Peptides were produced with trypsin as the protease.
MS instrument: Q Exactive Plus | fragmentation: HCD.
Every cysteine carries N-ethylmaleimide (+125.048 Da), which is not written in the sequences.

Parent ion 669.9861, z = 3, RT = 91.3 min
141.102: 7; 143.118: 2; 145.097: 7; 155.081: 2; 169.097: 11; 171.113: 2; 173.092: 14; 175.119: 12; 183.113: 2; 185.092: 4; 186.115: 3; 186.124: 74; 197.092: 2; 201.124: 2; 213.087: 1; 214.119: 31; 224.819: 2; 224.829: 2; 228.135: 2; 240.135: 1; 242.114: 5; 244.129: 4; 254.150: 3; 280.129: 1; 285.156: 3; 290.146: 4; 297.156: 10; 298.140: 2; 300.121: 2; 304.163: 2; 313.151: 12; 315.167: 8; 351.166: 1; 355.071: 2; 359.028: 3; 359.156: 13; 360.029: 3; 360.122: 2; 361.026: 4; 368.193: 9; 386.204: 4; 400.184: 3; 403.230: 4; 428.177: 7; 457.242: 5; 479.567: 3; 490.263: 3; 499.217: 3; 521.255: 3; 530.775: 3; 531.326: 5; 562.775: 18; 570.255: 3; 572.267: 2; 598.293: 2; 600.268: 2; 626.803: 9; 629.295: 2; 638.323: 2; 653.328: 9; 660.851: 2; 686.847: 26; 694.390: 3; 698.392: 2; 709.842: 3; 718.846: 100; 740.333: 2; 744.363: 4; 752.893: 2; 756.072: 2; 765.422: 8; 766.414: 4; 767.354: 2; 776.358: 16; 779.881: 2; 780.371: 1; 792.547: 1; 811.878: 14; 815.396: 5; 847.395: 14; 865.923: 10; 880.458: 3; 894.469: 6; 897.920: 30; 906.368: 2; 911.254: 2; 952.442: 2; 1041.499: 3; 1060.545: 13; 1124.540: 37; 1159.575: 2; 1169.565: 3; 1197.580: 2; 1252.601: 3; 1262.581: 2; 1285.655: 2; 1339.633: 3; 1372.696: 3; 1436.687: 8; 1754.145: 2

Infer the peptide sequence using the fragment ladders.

The precursor, m/z 669.9861 with charge state 3+, has neutral mass 2006.936 Da.

y ions read from the C-terminal end; the starting point is water plus a proton (19.018):
y1 175.119: +156.101 = R
y2 290.146: +115.027 = D
y3 403.230: +113.084 = L/I
y4 531.326: +128.096 = K
y5 694.390: +163.064 = Y
y6 765.422: +71.032 = A
y7 880.458: +115.036 = D
y9 1124.540: +244.082 = a gap that could be D + E, or M(+15.99) + P
y? 1252.601: +128.061 = a gap that could be Q, or A + G
y? 1339.633: +87.032 = S
y? 1436.687: +97.054 = P
Last y ion to MH+: 571.26 = a gap of unknown composition

b-ion series, N-terminus onward, starting at 1.007 (a proton):
b2 214.119: +213.112 = a gap that could be G + R, or N + V
b3 315.167: +101.048 = T
b4 386.204: +71.037 = A
b5 457.242: +71.038 = A
b6 572.267: +115.025 = D

These steps get as far as [213.112 Da]TAADPS[128.061 Da][244.082 Da]DAYKLDR, leaving the gaps open. I and L are not distinguished.

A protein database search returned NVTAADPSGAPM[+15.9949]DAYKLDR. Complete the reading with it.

The gap of 213.112 is NV, calculated 213.111.
The gap of 128.061 is GA, calculated 128.059.
The gap of 244.082 is PM[+15.9949], calculated 244.088.
Its calculated mass is 2006.937 Da, and the precursor gives 2006.936.

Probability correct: 0.99
Assigned peaks:
718.846 → y13(2+)
186.124 → a2
1124.540 → y9
214.119 → b2
897.920 → y17(2+)
686.847 → y13-CH4SO(2+)
562.775 → y9(2+)
776.358 → y14(2+)
811.878 → y15(2+)
847.395 → y16(2+)
173.092 → internal TA
1060.545 → y9-CH4SO
359.156 → internal TAAD
313.151 → internal PSGA
175.119 → y1
169.097 → internal AP
865.923 → y17-CH4SO(2+)
297.156 → b3-H2O
368.193 → b4-H2O
626.803 → y11(2+)
765.422 → y6
1436.687 → y13
315.167 → b3
141.102 → internal AP-CO
145.097 → internal TA-CO
815.396 → y16-CH4SO(2+)
531.326 → y4
457.242 → b5
242.114 → internal PSG
744.363 → y14-CH4SO(2+)
403.230 → y3
185.092 → internal PS
386.204 → b4
290.146 → y2
244.129 → internal TAA
530.775 → y9-CH4SO(2+)
694.390 → y5
1252.601 → y11
709.842 → y13-H2O(2+)
1372.696 → y13-CH4SO
1339.633 → y12
880.458 → y7
298.140 → b3-NH3
201.124 → internal VT
598.293 → y10(2+)
767.354 → y14-H2O(2+)
197.092 → b2-NH3
779.881 → y15-CH4SO(2+)
360.122 → internal PM[+15.9949]D
572.267 → b6
300.121 → internal DPS
155.081 → internal TA-H2O
183.113 → internal VT-H2O
213.087 → internal DP
Probably mixed in: VAGAM[+15.9949]QLYSVER [z=2] - b2 171.113, b3 228.135, y2 304.163, y4 490.263, y5 653.328, y6 766.414, y7 894.469, y8 1041.499, y10 1169.565